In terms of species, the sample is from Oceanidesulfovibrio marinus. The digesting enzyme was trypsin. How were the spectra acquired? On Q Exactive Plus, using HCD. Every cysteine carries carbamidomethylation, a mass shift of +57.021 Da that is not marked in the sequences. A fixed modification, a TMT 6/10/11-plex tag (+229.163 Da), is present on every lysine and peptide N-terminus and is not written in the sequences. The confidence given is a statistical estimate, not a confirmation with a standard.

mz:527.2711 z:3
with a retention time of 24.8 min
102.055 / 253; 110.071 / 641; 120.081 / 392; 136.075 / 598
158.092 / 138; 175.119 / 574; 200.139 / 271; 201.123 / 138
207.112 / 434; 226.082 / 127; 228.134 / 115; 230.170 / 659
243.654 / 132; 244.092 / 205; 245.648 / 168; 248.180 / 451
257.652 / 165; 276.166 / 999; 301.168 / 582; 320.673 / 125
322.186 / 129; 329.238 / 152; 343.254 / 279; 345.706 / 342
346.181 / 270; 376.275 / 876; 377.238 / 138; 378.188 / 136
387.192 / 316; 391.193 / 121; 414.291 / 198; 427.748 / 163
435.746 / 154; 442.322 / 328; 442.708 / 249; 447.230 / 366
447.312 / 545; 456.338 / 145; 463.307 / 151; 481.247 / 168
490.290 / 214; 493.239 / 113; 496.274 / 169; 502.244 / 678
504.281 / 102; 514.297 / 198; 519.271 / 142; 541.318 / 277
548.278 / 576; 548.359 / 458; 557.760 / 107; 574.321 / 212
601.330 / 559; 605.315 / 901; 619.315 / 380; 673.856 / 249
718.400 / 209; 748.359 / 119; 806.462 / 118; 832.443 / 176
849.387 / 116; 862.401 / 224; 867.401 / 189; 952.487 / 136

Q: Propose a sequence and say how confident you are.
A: IM[Oxidation]DINEATTGNR
Chance of being right: 99%
Close rivals: none found

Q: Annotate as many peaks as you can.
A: 605.315 -> b3, 230.170 -> cleaved tag, 548.278 -> y5, 175.119 -> y1, 619.315 -> y6, 447.230 -> y4, 343.254 -> b1, 541.318 -> b3-CH4SO, 346.181 -> y3, 102.055 -> Imm-E, 862.401 -> y8, 490.290 -> b2, 718.400 -> b4, 832.443 -> b5, 158.092 -> y1-NH3, 748.359 -> y7

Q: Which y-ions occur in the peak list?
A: y1, y3, y4, y5, y6, y7 and y8.